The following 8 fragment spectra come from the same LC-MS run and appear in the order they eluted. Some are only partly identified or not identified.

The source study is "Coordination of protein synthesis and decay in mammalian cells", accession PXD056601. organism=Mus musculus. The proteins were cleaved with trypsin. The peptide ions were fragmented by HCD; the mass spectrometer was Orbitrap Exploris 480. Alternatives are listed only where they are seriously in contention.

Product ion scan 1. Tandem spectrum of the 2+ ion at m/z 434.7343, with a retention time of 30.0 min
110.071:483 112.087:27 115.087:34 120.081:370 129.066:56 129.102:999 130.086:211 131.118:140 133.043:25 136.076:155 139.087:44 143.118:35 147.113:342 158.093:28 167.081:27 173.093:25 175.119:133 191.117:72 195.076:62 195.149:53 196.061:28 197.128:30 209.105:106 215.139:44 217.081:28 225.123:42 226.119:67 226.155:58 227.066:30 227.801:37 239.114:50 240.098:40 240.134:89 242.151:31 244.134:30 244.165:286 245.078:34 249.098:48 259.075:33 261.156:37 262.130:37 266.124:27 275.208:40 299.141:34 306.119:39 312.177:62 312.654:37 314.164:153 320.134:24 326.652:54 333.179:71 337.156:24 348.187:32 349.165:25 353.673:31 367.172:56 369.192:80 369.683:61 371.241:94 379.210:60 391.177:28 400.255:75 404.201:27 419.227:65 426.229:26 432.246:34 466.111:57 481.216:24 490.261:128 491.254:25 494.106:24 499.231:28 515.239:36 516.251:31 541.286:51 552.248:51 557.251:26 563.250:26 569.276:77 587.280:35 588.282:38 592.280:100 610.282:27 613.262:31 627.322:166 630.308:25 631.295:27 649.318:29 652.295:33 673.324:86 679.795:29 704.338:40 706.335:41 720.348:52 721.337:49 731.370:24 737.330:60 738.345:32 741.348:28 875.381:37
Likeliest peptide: LQHAASNK (very high, 99%)
Fragment annotation: 110.071 = immonium H, 129.102 = y1-H2O, 130.086 = y1-NH3, 147.113 = y1, 225.123 = b2-NH3, 242.151 = b2, 244.134 = y2-NH3, 261.156 = y2, 314.164 = y6++, 348.187 = y3, 367.172 = internal HAAS, 369.192 = y7-H2O++, 369.683 = y7-NH3++, 379.210 = b3, 419.227 = y4, 426.229 = precursor-NH3++, 490.261 = y5, 627.322 = y6, 704.338 = b7-H2O, 738.345 = y7-NH3

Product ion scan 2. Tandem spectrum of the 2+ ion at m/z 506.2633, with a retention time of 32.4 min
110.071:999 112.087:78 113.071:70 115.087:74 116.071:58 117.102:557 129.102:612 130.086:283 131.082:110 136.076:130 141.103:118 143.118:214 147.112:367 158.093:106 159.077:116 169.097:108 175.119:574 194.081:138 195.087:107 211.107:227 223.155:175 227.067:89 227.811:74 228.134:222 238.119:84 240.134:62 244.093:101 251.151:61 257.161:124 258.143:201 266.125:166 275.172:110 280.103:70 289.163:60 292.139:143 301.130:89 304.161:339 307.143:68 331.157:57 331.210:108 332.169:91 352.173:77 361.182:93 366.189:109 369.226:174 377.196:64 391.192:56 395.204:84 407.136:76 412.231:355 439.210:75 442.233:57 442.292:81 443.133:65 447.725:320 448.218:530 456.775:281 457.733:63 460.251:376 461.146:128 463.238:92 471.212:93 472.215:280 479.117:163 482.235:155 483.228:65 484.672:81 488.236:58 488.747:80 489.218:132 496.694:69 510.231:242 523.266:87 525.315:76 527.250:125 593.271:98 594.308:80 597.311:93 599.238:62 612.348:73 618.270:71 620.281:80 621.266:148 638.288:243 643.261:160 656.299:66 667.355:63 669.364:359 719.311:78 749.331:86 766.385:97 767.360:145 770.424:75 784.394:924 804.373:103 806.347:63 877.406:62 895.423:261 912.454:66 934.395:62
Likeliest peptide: VQN(+0.98)GSLHQK (low, 50%) or VQN(+0.98)GSIHQK (low, 50%)
I/L variants: identical fragment masses.
Fragment annotation, assuming the first: 110.071 = immonium H, 129.102 = y1-H2O, 130.086 = y1-NH3, 147.112 = y1, 211.107 = b2-NH3, 228.134 = b2, 257.161 = y2-H2O, 258.143 = y2-NH3, 275.172 = y2, 395.204 = y3-NH3, 412.231 = y3, 447.725 = y8-H2O++, 448.218 = y8-NH3++, 525.315 = y4, 612.348 = y5, 669.364 = y6, 766.385 = y7-H2O, 767.360 = y7-NH3, 784.394 = y7, 895.423 = y8-NH3, 912.454 = y8

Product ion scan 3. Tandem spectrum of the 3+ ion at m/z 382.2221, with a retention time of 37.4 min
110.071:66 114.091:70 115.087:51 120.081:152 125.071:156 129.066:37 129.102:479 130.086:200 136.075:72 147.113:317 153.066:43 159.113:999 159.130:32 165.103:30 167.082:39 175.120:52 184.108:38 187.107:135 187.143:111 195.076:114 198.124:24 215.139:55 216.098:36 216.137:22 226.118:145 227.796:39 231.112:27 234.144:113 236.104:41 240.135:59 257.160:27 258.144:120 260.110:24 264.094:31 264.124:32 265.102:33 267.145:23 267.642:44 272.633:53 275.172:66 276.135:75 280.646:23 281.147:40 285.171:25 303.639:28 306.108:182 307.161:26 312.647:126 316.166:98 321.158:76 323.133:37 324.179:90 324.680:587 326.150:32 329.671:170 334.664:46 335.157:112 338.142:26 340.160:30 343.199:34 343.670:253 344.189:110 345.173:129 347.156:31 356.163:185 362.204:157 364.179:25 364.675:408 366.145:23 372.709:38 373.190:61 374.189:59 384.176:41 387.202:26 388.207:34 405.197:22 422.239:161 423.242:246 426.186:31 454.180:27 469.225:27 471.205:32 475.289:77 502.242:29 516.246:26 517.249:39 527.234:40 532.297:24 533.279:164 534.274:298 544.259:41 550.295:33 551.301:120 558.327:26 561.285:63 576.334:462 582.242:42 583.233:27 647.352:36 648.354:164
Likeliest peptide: LAALQLMQQK via the M+1 peak (very low, 30%)
Fragment annotation: 129.102 = y1-H2O, 130.086 = y1-NH3, 147.113 = y1, 257.160 = y2-H2O, 258.144 = y2-NH3, 267.642 = y4++, 275.172 = y2, 324.179 = y5++, 324.680 = y5++ 13C, 388.207 = y6++, 517.249 = y4-NH3, 534.274 = y4, 647.352 = y5, 648.354 = y5 13C

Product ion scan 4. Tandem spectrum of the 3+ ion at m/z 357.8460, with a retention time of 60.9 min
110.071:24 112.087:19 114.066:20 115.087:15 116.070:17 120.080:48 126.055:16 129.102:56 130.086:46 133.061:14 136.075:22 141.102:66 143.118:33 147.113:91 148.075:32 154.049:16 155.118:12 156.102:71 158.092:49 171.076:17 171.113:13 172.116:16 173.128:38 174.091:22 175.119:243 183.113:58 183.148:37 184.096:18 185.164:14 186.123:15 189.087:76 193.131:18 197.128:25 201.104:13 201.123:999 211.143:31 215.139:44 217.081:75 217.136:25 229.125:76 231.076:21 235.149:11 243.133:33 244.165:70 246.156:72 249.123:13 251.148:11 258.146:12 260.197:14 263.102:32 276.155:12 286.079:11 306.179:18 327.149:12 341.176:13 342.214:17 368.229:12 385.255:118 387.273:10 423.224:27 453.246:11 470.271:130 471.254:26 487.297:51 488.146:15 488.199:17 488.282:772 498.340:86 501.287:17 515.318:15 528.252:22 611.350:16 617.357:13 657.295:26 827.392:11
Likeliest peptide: MLGLETHDR (low, 45%)
Fragment annotation: 110.071 = immonium H, 112.087 = immonium R-NH3, 158.092 = y1-NH3, 175.119 = y1, 217.136 = a2, 528.252 = y4, 657.295 = y5, 827.392 = y7

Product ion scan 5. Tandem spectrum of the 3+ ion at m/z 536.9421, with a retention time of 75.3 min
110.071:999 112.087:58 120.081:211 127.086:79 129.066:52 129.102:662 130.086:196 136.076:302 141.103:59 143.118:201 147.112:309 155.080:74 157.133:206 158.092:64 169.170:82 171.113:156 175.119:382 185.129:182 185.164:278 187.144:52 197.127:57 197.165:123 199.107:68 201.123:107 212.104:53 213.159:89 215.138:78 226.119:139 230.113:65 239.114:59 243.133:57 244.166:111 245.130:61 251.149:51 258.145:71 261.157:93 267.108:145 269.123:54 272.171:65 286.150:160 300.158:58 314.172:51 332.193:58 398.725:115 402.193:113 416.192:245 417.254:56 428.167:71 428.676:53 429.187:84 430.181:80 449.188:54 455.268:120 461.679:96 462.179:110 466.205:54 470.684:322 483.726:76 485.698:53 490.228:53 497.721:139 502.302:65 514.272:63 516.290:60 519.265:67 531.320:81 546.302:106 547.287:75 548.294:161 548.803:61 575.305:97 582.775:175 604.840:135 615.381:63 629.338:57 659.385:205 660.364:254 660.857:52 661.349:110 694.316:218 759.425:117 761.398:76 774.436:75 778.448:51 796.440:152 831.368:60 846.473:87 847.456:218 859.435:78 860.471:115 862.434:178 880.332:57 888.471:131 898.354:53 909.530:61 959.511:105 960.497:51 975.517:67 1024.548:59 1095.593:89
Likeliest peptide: HQ(+0.98)AQIDHYLGLANK (very high, 98%)
Fragment annotation: 110.071 = immonium H, 129.102 = y1-H2O, 130.086 = y1-NH3, 136.076 = immonium Y, 147.112 = y1, 239.114 = a2, 261.157 = y2, 267.108 = b2, 332.193 = y3, 416.192 = b7++, 466.205 = b4, 497.721 = b8++, 502.302 = y5, 582.775 = b10++, 615.381 = y6, 694.316 = b6, 778.448 = y7, 831.368 = b7

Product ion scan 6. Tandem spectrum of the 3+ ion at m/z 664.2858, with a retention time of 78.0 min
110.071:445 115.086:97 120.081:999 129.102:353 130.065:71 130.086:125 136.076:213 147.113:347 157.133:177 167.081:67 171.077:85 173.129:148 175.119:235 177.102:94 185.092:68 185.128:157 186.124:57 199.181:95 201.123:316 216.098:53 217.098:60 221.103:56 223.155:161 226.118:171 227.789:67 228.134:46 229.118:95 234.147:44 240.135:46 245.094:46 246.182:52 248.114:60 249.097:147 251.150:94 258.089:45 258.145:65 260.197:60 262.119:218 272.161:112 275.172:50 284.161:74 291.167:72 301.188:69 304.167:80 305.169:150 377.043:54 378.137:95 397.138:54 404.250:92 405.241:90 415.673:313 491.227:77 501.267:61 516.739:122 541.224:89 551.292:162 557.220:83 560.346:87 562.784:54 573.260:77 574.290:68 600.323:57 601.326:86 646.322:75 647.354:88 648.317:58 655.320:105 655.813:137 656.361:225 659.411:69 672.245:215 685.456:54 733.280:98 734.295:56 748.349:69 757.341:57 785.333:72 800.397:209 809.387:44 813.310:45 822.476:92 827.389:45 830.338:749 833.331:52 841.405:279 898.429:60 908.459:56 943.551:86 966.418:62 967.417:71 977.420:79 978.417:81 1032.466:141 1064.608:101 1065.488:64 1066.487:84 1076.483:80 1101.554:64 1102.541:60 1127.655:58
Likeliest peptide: VEPQSEDDLFPC(+57.02)TC(+57.02)HR via the M+1 peak (high, 90%)
Fragment annotation: 110.071 = immonium H, 120.081 = immonium F, 175.119 = y1, 201.123 = a2, 229.118 = b2, 415.673 = y6++, 557.220 = internal PQSED, 573.260 = y4, 672.245 = internal PQSEDD, 733.280 = y5, 757.341 = a7, 785.333 = b7, 813.310 = y6-NH3, 830.338 = y6, 977.420 = y7, 978.417 = y7 13C

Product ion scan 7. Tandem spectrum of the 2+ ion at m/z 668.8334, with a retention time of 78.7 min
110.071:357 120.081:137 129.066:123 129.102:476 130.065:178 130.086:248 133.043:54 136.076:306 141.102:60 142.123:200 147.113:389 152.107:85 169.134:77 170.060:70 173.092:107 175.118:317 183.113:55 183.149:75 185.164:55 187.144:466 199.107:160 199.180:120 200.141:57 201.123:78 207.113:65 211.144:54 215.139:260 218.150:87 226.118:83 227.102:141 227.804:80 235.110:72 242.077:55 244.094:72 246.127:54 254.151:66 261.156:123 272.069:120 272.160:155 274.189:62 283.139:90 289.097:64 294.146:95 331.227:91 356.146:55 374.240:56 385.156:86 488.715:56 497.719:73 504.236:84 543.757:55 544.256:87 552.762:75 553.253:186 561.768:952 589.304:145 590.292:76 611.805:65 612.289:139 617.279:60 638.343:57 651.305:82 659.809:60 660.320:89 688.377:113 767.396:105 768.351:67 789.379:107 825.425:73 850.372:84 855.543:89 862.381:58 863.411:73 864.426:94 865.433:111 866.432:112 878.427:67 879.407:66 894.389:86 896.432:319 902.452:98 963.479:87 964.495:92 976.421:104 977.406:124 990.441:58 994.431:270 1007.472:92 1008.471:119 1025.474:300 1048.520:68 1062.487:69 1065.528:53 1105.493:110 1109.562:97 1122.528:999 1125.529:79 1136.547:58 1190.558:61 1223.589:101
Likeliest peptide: LTPEEEEILNK plus a sodium ion in place of a proton (+21.982 Da), site not determined (high, 90%)
Fragment annotation: 129.102 = y1-H2O, 130.086 = y1-NH3, 147.113 = y1, 187.144 = a2, 199.107 = internal TP, 215.139 = b2, 227.102 = internal PE, 261.156 = y2, 356.146 = internal PEE, 374.240 = y3, 504.236 = y8-H2O++, 552.762 = y9-H2O++, 553.253 = y9-NH3++, 561.768 = y9++, 612.289 = y10++, 638.343 = y5, 660.320 = precursor-NH3++, 767.396 = y6, 878.427 = y7-H2O, 879.407 = y7-NH3, 896.432 = y7, 1007.472 = y8-H2O, 1025.474 = y8, 1105.493 = y9-NH3, 1122.528 = y9, 1190.558 = b10, 1223.589 = y10

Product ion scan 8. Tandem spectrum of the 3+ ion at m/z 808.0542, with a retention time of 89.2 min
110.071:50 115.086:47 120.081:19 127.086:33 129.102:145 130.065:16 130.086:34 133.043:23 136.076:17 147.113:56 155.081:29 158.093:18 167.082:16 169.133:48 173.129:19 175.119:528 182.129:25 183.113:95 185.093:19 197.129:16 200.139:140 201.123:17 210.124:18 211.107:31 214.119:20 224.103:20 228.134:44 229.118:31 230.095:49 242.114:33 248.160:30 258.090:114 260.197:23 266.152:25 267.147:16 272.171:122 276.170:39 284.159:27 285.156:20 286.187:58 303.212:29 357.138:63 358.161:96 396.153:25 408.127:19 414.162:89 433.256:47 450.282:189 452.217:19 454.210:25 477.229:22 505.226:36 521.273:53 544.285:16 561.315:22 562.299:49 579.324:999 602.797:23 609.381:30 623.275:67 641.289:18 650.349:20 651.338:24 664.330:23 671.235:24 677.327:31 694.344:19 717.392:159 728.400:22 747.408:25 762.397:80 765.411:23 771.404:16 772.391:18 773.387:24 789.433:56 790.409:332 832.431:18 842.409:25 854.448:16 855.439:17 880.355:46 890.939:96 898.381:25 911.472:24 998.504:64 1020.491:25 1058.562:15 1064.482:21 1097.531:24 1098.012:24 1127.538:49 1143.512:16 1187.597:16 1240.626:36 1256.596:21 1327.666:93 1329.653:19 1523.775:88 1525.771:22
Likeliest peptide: QVGPSGDPC(+57.02)PVSLESGHPVSWTK via the M+1 peak (very high, 99%)
Fragment annotation: 110.071 = immonium H, 129.102 = y1-H2O, 130.086 = y1-NH3, 133.043 = immonium C(cam), 147.113 = y1, 200.139 = a2, 210.124 = b2-H2O, 211.107 = b2-NH3, 224.103 = internal GPS-H2O, 228.134 = b2, 242.114 = internal GPS, 248.160 = y2, 266.152 = internal PVS-H2O, 267.147 = b3-H2O, 284.159 = internal PVS, 285.156 = b3, 357.138 = internal PSGD, 452.217 = b5-NH3, 454.210 = internal PC(+57.02)PV, 521.273 = y4, 623.275 = b7-H2O, 641.289 = b7, 664.330 = y12++, 717.392 = y6, 762.397 = y14++, 842.409 = y15++, 854.448 = y7, 880.355 = b9-H2O, 890.939 = y16++, 898.381 = b9, 911.472 = y8, 998.504 = y9, 1020.491 = y19++, 1097.531 = y21++, 1127.538 = y10, 1240.626 = y11, 1327.666 = y12, 1523.775 = y14